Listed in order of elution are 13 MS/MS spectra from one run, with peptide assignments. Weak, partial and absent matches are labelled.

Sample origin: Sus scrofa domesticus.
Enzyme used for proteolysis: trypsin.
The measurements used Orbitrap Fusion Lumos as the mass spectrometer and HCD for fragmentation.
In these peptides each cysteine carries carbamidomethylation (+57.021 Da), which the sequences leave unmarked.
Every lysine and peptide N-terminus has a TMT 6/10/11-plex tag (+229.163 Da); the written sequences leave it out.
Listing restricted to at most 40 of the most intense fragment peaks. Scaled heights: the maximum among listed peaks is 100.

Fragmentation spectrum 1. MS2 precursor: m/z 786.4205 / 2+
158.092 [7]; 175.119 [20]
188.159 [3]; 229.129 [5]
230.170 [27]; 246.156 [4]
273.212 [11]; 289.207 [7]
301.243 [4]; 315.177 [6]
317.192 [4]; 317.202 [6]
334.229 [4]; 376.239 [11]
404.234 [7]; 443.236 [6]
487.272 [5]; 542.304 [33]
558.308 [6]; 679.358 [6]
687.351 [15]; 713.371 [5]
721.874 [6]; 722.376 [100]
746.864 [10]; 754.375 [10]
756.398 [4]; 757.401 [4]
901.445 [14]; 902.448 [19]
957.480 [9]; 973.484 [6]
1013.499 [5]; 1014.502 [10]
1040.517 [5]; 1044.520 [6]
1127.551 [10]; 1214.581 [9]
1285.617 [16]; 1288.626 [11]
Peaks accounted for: 175.119 (y1); 1044.520 (y9); 158.092 (y1-NH3); 713.371 (y6-NH3); 301.243 (a1); 230.170 (cleaved tag)
Interpretation: VQAEQGQQELGR (confidence 0.60) / SSMVIHLAEEAR (confidence 0.05)
More than one peptide fits the precursor and some of the fragments.

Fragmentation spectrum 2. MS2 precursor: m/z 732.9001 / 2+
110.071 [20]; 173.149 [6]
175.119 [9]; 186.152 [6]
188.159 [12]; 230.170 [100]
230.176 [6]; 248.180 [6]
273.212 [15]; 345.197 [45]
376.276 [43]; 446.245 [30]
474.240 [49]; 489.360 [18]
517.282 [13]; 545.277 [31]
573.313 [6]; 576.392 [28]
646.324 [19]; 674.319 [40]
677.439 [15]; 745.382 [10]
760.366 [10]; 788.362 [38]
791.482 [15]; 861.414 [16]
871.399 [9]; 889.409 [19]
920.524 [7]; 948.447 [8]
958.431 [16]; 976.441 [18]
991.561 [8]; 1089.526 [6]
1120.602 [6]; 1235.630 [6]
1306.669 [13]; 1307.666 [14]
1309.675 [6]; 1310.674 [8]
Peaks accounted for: 376.276 (y1); 489.360 (y2); 576.392 (y3); 677.439 (y4); 791.482 (y5); 920.524 (y6); 991.561 (y7); 1120.602 (y8); 345.197 (b1); 474.240 (b2); 545.277 (b3); 674.319 (b4); 788.362 (b5); 889.409 (b6); 976.441 (b7); 1089.526 (b8); 871.399 (b6-H2O); 958.431 (b7-H2O); 446.245 (a2); 517.282 (a3); 646.324 (a4); 760.366 (a5); 861.414 (a6); 948.447 (a7); 230.170 (cleaved tag)
Interpretation: DEAENTSLK (confidence 0.99)
Precursor error: -1.2 ppm

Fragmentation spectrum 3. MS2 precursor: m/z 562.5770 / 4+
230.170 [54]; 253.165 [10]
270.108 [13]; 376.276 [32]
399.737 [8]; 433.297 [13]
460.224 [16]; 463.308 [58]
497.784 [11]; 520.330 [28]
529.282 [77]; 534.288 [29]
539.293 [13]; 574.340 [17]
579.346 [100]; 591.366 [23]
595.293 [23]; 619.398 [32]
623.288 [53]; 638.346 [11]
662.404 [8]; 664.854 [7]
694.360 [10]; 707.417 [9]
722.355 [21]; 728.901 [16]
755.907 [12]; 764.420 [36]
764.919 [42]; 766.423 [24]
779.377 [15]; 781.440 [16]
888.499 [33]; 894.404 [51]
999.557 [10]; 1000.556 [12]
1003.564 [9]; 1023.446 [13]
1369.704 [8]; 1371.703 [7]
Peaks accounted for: 376.276 (y1); 253.165 (y2^2+); 707.417 (y11^2+); 638.346 (b4); 230.170 (cleaved tag)
Interpretation: HEAAVPPLAVSSTRPEK (confidence 0.75) / NTDEMVELRILLQSK (confidence 0.05)
More than one peptide fits the precursor and some of the fragments.

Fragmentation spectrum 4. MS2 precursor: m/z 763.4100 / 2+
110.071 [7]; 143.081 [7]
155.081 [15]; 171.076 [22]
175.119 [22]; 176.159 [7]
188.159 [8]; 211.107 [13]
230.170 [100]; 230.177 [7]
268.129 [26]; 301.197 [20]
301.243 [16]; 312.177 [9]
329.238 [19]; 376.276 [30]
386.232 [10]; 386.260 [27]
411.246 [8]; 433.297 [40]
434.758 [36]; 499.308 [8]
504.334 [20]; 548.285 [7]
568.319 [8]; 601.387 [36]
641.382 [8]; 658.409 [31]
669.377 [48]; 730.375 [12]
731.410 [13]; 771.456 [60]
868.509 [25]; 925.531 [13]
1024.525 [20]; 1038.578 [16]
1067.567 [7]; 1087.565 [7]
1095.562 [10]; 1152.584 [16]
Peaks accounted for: 376.276 (y1); 730.375 (b5-CH4SO); 731.410 (precursor-CH4SO^2+); 230.170 (cleaved tag)
Interpretation: M[Oxidation]SMAQLNEK (confidence 0.40) / MSM[Oxidation]AQLNEK (confidence 0.20)
The peaks do not settle the modification site.

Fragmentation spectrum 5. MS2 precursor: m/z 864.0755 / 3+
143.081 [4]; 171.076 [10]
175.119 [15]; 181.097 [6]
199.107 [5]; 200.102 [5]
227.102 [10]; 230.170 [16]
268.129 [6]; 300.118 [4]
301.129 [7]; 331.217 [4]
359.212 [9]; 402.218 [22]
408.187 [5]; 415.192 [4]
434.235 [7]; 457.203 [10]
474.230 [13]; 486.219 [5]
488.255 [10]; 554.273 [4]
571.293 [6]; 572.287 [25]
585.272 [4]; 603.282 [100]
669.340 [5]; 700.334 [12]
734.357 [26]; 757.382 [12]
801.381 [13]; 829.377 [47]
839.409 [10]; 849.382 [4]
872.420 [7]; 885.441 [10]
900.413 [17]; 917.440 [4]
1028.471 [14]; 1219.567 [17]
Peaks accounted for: 175.119 (y1); 434.235 (y4); 571.293 (y5); 734.357 (y6); 849.382 (y7); 1219.567 (y11); 359.212 (b1); 488.255 (b2); 603.282 (b3); 700.334 (b4); 829.377 (b5); 900.413 (b6); 1028.471 (b7); 872.420 (y16-H2O^2+); 585.272 (b3-H2O); 331.217 (a1); 801.381 (a5); 181.097 (int. PT-H2O); 199.107 (int. PT); 200.102 (int. AQ); 227.102 (int. PE); 301.129 (int. YH); 486.219 (int. PTATD); 230.170 (cleaved tag)
Interpretation: EEDPEAQLTEPTATDYHTASR (confidence 0.99)
Precursor error: +0.5 ppm

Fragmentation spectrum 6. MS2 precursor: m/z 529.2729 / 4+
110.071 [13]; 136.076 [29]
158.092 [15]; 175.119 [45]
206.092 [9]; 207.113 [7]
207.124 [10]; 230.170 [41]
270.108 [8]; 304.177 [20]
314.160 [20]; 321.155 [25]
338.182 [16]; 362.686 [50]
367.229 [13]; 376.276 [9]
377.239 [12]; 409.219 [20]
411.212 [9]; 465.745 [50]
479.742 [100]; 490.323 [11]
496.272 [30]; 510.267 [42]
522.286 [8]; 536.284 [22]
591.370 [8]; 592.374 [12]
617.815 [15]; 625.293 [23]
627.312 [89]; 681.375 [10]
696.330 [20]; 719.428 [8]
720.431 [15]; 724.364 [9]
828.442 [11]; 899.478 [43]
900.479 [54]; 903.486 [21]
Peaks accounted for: 175.119 (y1); 338.182 (y2); 409.219 (y3); 510.267 (y4); 625.293 (y5); 696.330 (y6); 367.229 (b1); 496.272 (b2); 627.312 (b3); 314.160 (b3^2+); 724.364 (b4); 362.686 (b4^2+); 411.212 (b5^2+); 479.742 (b6^2+); 536.284 (b7^2+); 617.815 (b8^2+); 158.092 (y1-NH3); 321.155 (y2-NH3); 110.071 (imm H); 136.076 (imm Y); 230.170 (cleaved tag)
Interpretation: HEMPPHIYAIADTAYR (confidence 0.99)
Precursor error: +0.3 ppm

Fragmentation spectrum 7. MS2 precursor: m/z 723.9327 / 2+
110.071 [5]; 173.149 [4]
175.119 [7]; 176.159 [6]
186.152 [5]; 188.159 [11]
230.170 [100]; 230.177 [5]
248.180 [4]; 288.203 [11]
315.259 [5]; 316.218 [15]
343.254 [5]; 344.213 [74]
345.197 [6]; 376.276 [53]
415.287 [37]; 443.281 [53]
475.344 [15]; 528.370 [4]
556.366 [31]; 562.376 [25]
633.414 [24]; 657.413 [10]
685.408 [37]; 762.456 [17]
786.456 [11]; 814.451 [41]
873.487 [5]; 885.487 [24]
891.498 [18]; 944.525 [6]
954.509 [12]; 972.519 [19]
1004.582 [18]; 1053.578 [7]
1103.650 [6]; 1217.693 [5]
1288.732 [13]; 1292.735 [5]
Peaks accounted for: 376.276 (y1); 475.344 (y2); 562.376 (y3); 633.414 (y4); 762.456 (y5); 891.498 (y6); 1004.582 (y7); 1103.650 (y8); 344.213 (b1); 443.281 (b2); 556.366 (b3); 685.408 (b4); 814.451 (b5); 885.487 (b6); 972.519 (b7); 873.487 (y6-H2O); 954.509 (b7-H2O); 1053.578 (b8-H2O); 316.218 (a1); 415.287 (a2); 528.370 (a3); 657.413 (a4); 786.456 (a5); 944.525 (a7); 230.170 (cleaved tag)
Interpretation: NVLEEASVK (confidence 0.99)
Precursor error: +0.9 ppm

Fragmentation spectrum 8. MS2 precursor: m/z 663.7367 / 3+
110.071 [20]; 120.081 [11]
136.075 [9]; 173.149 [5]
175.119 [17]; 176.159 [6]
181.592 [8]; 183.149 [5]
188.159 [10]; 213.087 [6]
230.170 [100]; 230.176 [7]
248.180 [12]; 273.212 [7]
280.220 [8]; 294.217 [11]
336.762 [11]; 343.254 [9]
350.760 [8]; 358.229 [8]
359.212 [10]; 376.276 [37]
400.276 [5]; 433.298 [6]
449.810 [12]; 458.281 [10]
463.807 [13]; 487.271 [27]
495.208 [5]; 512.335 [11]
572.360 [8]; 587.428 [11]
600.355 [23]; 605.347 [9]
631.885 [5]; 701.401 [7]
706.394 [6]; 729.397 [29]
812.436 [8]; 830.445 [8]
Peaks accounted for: 376.276 (y1); 605.347 (y3); 706.394 (y4); 587.428 (b1); 294.217 (b1^2+); 350.760 (b2^2+); 463.807 (b4^2+); 512.335 (b5^2+); 120.081 (imm F); 230.170 (cleaved tag)
Interpretation: KLPEPLFTNDK (confidence 0.99)
Precursor error: -1.6 ppm

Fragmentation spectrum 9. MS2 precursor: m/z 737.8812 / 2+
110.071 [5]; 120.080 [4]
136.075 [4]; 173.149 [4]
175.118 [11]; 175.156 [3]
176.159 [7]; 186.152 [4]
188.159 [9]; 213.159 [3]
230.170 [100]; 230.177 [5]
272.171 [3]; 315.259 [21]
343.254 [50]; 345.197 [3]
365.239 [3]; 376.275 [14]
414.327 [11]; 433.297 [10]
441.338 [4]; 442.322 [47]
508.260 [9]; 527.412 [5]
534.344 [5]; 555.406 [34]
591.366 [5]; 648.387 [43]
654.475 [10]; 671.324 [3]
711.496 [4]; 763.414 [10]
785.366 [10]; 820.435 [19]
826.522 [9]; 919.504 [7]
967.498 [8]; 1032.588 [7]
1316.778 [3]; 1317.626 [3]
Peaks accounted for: 175.118 (y1); 967.498 (y8); 508.260 (b2); 671.324 (b3); 785.366 (b4); 365.239 (a1); 120.080 (imm F); 136.075 (imm Y); 230.170 (cleaved tag)
Interpretation: YDYNPSFAIR (confidence 0.90)
Precursor error: +1.6 ppm

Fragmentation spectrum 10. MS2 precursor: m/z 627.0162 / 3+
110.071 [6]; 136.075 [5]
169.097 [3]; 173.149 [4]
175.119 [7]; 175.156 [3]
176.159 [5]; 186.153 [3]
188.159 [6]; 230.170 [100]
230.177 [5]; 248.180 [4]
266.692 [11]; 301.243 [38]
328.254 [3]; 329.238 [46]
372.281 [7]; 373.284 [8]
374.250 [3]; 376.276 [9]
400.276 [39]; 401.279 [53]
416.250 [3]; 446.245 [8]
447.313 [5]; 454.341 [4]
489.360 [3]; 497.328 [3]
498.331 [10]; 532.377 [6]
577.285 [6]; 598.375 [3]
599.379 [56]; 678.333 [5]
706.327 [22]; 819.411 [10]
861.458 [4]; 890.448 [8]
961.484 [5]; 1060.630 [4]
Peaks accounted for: 175.119 (y1); 532.377 (y2); 266.692 (y2^2+); 1060.630 (y8); 446.245 (b2); 577.285 (b3); 706.327 (b4); 819.411 (b5); 890.448 (b6); 961.484 (b7); 678.333 (a4); 230.170 (cleaved tag)
Interpretation: SEMELAAALSDKR (confidence 0.99)
Precursor error: -1.0 ppm

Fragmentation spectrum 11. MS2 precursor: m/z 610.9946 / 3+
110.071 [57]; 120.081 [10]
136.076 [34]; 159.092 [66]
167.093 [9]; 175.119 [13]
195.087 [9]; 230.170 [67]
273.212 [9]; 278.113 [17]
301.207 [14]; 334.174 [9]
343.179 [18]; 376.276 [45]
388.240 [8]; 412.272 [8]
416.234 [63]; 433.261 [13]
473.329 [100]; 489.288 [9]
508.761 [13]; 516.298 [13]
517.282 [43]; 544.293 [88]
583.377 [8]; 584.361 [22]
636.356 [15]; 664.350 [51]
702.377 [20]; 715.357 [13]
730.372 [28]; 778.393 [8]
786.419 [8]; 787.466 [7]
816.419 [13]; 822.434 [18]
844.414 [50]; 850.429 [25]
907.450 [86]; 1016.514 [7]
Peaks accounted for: 376.276 (y1); 473.329 (y2); 787.466 (y4); 301.207 (b1); 388.240 (b2); 517.282 (b3); 664.350 (b4); 850.429 (b5); 907.450 (b6); 583.377 (y3-H2O); 584.361 (y3-NH3); 273.212 (a1); 489.288 (a3); 636.356 (a4); 822.434 (a5); 167.093 (int. GH-CO); 195.087 (int. GH); 110.071 (imm H); 120.081 (imm F); 159.092 (imm W); 230.170 (cleaved tag)
Interpretation: ASEFWGHWQPK (confidence 0.99)
Precursor error: +0.0 ppm

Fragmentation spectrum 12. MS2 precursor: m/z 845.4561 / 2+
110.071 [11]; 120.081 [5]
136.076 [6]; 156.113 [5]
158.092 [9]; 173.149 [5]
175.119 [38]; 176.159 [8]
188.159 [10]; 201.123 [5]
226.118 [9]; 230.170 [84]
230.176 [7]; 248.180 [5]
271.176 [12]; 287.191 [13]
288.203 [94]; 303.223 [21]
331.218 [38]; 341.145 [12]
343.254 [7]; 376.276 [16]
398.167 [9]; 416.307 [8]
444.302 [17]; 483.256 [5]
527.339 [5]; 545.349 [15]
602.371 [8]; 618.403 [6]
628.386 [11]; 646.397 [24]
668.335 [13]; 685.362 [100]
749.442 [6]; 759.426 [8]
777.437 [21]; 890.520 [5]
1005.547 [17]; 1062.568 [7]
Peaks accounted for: 175.119 (y1); 288.203 (y2); 685.362 (y6); 331.218 (b1); 444.302 (b2); 545.349 (b3); 646.397 (b4); 777.437 (b5); 890.520 (b6); 1005.547 (b7); 1062.568 (b8); 158.092 (y1-NH3); 271.176 (y2-NH3); 668.335 (y6-NH3); 527.339 (b3-H2O); 628.386 (b4-H2O); 759.426 (b5-H2O); 303.223 (a1); 416.307 (a2); 618.403 (a4); 749.442 (a5); 226.118 (int. PQ); 341.145 (int. PQD); 398.167 (int. DGPQ); 230.170 (cleaved tag)
Interpretation: TITTMIDGPQDLR (confidence 0.99)
Precursor error: +0.4 ppm

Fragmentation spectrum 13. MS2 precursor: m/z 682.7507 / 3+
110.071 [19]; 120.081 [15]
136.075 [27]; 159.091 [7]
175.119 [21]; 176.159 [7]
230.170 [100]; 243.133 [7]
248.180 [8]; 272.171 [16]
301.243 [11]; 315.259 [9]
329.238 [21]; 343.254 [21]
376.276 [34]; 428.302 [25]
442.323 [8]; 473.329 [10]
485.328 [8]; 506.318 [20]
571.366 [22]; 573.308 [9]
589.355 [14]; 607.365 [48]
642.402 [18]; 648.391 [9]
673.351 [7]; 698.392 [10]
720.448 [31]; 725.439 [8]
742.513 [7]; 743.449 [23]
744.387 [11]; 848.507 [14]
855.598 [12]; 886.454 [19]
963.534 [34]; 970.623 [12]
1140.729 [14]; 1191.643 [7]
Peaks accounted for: 175.119 (y1); 272.171 (y2); 742.513 (y4); 855.598 (y5); 428.302 (y5^2+); 970.623 (y6); 1140.729 (y8); 329.238 (b1); 442.323 (b2); 571.366 (b3); 642.402 (b4); 743.449 (b5); 963.534 (b7); 1191.643 (b9); 725.439 (b5-H2O); 301.243 (a1); 136.075 (imm Y); 230.170 (cleaved tag)
Interpretation: VLEATYGIDIIKPR (confidence 0.99)
Precursor error: +0.6 ppm